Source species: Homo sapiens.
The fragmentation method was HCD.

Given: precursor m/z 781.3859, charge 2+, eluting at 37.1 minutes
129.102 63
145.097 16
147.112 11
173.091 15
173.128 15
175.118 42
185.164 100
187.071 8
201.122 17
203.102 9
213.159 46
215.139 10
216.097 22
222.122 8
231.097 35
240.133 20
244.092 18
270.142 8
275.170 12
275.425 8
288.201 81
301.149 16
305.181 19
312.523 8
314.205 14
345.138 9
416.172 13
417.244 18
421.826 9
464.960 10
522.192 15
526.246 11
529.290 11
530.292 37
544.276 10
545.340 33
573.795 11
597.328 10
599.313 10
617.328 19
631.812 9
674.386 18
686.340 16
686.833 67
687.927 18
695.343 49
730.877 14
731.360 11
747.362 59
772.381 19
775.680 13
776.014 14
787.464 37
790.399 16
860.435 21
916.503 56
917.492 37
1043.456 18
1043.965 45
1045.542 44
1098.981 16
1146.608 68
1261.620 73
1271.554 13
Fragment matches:
145.097: a2
173.091: b2
175.118: y1
203.102: int TE-CO
216.097: int QD-CO
231.097: int TE
244.092: int QD
288.201: y2
301.149: b3
345.138: int QDT
416.172: b4
417.244: y3
545.340: y4
573.795: y9^2
674.386: y5
686.340: y11-H2O^2
686.833: y11-NH3^2
695.343: y11^2
772.381: p-H2O^2
787.464: y6
916.503: y7
1045.542: y8
1146.608: y9
1261.620: y10
Candidates:
1. TAQDTEELEKEIR - very strong
Monoisotopic mass: 1560.7631 Da; Error: -3.8 ppm; Intensity explained: 49%; Bonds covered: 11 of 12; Source protein: Protein LYRIC (MTDH, Q86UE4); Observed mass: 1560.757 Da